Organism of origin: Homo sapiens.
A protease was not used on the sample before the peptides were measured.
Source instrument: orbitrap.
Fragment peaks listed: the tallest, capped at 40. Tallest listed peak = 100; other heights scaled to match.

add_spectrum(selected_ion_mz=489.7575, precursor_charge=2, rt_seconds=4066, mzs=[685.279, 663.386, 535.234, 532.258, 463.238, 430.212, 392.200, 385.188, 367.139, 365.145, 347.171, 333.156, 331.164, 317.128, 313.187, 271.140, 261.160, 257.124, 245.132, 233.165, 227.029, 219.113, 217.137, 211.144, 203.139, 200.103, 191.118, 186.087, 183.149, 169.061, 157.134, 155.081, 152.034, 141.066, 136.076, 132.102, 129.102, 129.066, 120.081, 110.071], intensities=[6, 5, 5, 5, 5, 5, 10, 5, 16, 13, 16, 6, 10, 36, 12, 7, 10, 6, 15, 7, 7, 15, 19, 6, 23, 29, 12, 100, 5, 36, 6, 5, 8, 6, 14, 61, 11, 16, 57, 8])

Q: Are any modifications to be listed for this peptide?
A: No, nothing to report.

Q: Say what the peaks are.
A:
120.08,immonium F
132.10,y1
169.06,b2-17
186.09,b2
191.12,int FA-28
200.10,int AQ
203.14,y2
217.14,int MI-28
219.11,int FA
233.17,int IF-28
245.13,int MI
261.16,int IF
271.14,int AQA
313.19,y3-18
317.13,b3
347.17,int FAQ
392.20,int MIF
430.21,b4
463.24,int MIFA

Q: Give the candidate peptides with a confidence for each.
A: GQMIFAQAL
Confidence: secure
Competing matches: none